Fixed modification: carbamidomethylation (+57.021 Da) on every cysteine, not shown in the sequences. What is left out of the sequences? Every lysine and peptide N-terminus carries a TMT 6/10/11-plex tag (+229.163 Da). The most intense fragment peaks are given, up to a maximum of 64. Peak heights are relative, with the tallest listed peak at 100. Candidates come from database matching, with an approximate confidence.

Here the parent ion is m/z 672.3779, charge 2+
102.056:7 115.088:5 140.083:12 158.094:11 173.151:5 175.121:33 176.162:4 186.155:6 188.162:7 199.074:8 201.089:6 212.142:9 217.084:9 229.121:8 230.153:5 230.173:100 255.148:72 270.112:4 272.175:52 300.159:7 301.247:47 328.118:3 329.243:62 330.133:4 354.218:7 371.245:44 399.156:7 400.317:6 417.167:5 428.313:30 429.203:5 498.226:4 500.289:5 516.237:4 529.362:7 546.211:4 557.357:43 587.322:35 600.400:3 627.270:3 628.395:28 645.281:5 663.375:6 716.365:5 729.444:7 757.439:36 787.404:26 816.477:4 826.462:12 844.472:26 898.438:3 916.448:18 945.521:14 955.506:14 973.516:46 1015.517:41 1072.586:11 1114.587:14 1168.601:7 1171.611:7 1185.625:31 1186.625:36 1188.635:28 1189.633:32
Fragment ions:
- y1 +R, 175.121
- y2 +P, 272.175
- y3 +V, 371.245
- y4 +E, 500.289
- y5 +S, 587.322
- y6 +E, 716.365
- y7 +A, 787.404
- y8 +E, 916.448
- y9 +V, 1015.517
- b1 +V, 329.243
- b2 +V, 428.313
- b3 +E, 557.357
- b4 +A, 628.395
- b5 +E, 757.439
- b6 +S, 844.472
- b7 +E, 973.516
- b8 +V, 1072.586
- y1-NH3, 158.094
- y2-NH3, 255.148
- y3-NH3, 354.218
- y8-H2O, 898.438
- b6-H2O, 826.462
- b7-H2O, 955.506
- a1, 301.247
- a2, 400.317
- a3, 529.362
- a4, 600.400
- a5, 729.444
- a6, 816.477
- a7, 945.521
- p-H2O++, 663.375
- internal-ES-H2O, 199.074
- internal-EA, 201.089
- internal-ES, 217.084
- internal-VE, 229.121
- internal-VEA, 300.159
- internal-EAE, 330.133
- internal-EAES, 417.167
- internal-VEAE, 429.203
- imm(E), 102.056
- whole tag, 230.173
Top candidate: VVEAESEVPR
Match probability: 0.99
Chemical formula: C55[13C]4H99N14[15N]O20; Theoretical neutral mass: 1342.7295 Da; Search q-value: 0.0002; Protein match: Flotillin-like protein FloA (floA, B8FYJ9); Species: Desulfitobacterium hafniense; Neutral mass: 1342.741 Da; Order taken from the database: none

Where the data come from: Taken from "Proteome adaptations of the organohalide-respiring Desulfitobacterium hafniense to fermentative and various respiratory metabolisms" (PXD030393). Sample organism: Desulfitobacterium hafniense DCB-2. Sample conditions: strain: DCB-2; material: cells; extract: OFF-Gel peptide fraction; fraction: 01. Digestion: trypsin. Data were collected with HCD fragmentation on Orbitrap Fusion Lumos.